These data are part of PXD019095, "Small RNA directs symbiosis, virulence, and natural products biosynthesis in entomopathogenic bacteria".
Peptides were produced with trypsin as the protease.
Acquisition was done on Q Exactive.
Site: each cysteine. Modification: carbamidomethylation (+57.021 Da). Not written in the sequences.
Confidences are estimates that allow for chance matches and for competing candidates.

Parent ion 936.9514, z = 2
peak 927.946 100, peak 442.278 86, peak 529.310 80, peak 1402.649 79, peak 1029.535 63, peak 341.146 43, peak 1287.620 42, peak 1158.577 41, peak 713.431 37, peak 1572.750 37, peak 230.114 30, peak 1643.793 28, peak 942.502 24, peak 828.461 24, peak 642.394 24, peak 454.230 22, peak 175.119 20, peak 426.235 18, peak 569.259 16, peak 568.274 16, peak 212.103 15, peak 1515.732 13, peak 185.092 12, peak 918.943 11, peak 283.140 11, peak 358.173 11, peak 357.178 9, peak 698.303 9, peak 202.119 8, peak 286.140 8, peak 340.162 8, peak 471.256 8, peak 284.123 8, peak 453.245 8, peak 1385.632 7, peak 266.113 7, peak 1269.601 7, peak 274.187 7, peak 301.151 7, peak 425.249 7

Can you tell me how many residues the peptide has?
Number of residues: 18.

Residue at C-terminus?
It is arginine (R).

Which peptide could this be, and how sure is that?
QTAGLDEESNDALSPAVR
Certainty: 99%

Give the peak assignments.
175.119 (y1 +R), 274.187 (y2 +V), 442.278 (y4 +PA), 529.310 (y5 +S), 642.394 (y6 +L), 713.431 (y7 +A), 828.461 (y8 +D), 942.502 (y9 +N), 1029.535 (y10 +S), 1158.577 (y11 +E), 1287.620 (y12 +E), 1402.649 (y13 +D), 1515.732 (y14 +L), 1572.750 (y15 +G), 1643.793 (y16 +A), 230.114 (b2 +QT), 301.151 (b3 +A), 358.173 (b4 +G), 471.256 (b5 +L), 425.249 (y4-NH3), 1269.601 (y12-H2O), 1385.632 (y13-NH3), 212.103 (b2-H2O), 283.140 (b3-H2O), 284.123 (b3-NH3), 340.162 (b4-H2O), 341.146 (b4-NH3), 453.245 (b5-H2O), 454.230 (b5-NH3), 568.274 (b6-H2O), 569.259 (b6-NH3), 698.303 (b7-NH3), 202.119 (a2), 927.946 (parent-H2O^2), 185.092 (int SP), 286.140 (int GLD), 357.178 (int AGLD)